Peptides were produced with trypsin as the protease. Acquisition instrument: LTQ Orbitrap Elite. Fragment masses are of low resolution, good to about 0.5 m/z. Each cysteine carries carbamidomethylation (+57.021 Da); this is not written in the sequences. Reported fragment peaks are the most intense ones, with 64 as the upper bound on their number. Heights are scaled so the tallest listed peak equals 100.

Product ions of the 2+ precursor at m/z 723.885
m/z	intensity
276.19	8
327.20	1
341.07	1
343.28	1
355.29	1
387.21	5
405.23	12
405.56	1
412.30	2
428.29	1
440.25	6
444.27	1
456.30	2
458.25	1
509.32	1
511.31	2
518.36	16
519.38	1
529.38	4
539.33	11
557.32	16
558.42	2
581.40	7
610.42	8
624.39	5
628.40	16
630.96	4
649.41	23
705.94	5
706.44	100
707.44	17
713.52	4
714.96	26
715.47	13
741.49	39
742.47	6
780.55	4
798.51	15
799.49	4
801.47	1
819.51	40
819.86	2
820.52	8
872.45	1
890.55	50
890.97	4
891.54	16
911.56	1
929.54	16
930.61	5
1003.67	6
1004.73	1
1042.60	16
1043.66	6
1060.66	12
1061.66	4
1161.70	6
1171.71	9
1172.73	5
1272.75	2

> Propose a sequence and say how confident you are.
ADVTGIALGMIETR (prob. 99%)

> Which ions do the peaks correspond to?
706.44 y6 | 890.55 y8 | 819.51 y7 | 741.49 b8 | 714.96 parent-H2O++ | 649.41 y5 | 707.44 y6 13C | 1042.60 b11 | 557.32 b6 | 929.54 b10 | 518.36 y4 | 628.40 b7 | 798.51 b9 | 1060.66 y10 | 405.23 y3 | 539.33 b6-H2O | 1171.71 b12 | 610.42 b7-H2O | 276.19 y2 | 581.40 y11++ | 1003.67 y9 | 742.47 b8 13C | 1161.70 y11 | 387.21 b4 | 1172.73 b12 13C | 930.61 b10 13C | 780.55 b9-H2O | 713.52 a8 | 1061.66 y10 13C | 529.38 a6 | 799.49 b9 13C | 630.96 y12++ | 1272.75 b13 | 558.42 b6 13C | 1004.73 y9 13C | 911.56 b10-H2O | 444.27 b5 | 801.47 y7-H2O | 519.38 y4 13C